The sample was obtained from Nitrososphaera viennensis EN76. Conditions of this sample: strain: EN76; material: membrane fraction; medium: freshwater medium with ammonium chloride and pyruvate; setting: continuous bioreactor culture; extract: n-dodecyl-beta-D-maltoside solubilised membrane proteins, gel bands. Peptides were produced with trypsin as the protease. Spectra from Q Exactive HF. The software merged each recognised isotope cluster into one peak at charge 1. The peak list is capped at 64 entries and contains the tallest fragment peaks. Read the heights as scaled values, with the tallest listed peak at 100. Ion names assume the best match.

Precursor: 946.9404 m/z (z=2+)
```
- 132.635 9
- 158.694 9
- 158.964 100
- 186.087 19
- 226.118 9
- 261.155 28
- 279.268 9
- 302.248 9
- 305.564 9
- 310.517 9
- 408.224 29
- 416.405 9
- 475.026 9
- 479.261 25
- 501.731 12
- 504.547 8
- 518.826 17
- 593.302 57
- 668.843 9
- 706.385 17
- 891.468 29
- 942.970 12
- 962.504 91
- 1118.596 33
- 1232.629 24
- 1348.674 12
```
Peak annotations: 261.155 -> y2, 408.224 -> y3, 479.261 -> y4, 593.302 -> y5, 706.385 -> y6, 891.468 -> y8, 962.504 -> y9, 1118.596 -> y11, 1232.629 -> y12, 186.087 -> AN internal
Best hit: GDANSTDNGVANAINAFNK
Assignment confidence: 99%
Formula: C77H121N25O31
Monoisotopic mass: 1891.8660 Da
Mass error: +0.1 ppm
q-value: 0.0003
Protein: Uncharacterized protein (NVIE_001500, A0A060HFG1)
Location: 77-95
Species: Nitrososphaera viennensis
Measured neutral mass: 1891.866 Da
Order not shown by the fragments: G1-D7, G9-V10, N12-A13, N18-K19